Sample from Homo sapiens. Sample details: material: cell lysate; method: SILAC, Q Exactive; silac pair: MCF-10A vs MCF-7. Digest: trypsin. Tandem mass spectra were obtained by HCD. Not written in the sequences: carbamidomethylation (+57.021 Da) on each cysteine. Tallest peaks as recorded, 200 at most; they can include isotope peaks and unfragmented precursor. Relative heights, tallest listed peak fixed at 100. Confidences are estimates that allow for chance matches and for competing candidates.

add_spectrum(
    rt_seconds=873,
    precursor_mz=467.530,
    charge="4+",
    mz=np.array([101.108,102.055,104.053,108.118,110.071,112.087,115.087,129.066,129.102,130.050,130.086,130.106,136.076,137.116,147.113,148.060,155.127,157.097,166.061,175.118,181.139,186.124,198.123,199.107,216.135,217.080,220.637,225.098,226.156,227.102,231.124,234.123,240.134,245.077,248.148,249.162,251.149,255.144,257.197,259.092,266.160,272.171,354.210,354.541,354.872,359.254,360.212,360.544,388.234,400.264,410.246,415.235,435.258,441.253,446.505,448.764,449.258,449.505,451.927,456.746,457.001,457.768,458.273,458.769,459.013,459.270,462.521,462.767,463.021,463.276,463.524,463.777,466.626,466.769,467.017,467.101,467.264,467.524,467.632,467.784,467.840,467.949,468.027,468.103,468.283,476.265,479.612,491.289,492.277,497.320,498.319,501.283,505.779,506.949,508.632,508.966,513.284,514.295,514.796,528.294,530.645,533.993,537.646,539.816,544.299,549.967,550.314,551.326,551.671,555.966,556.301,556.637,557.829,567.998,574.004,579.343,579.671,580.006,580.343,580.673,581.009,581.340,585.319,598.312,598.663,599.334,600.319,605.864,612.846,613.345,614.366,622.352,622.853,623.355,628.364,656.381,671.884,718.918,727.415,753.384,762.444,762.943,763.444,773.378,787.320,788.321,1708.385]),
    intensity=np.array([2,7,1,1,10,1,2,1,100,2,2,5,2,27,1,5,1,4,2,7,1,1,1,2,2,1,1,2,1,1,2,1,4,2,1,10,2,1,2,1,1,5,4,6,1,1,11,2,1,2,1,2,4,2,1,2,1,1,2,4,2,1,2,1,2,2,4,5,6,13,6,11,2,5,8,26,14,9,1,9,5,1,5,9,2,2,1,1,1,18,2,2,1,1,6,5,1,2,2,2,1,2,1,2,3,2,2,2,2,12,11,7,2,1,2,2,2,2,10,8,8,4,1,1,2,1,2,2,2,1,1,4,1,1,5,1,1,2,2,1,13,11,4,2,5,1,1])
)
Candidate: KSKPERKEKKMPKPR
Confidence: very strong
Mods: none
Molecular formula: C81H147N27O21S
Theoretical neutral mass: 1866.0986 Da
Cleavages seen: 9 of 14
From protein: Nuclear ubiquitous casein and cyclin-dependent kinase substrate 1 (NUCKS1, Q9H1E3)
Residues: 159-173
Precursor neutral mass: 1866.091 Da
Residues whose order the peaks leave open: P4-E8
Peak identities:
101.108: a1
102.055: imm. E
104.053: imm. M
112.087: imm. R-17
175.118: y1
198.123: b2-18
199.107: b2-17
216.135: b2
249.162: y4(2+)
255.144: y2-17
272.171: y2
388.234: int KKM
400.264: y3
463.021: precursor-18(4+)
463.276: precursor-17(4+)
463.524: precursor-17(4+) isotope
463.777: precursor-17(4+) 2nd isotope
492.277: b8(2+)
497.320: y4
498.319: y4 isotope
508.632: y12(3+)
508.966: y12(3+) isotope
551.326: y13(3+)
580.343: y14(3+)
580.673: y14(3+) isotope
581.009: y14(3+) 2nd isotope
581.340: y14(3+) 3rd isotope
628.364: y5
762.444: y12(2+)
762.943: y12(2+) isotope
763.444: y12(2+) 2nd isotope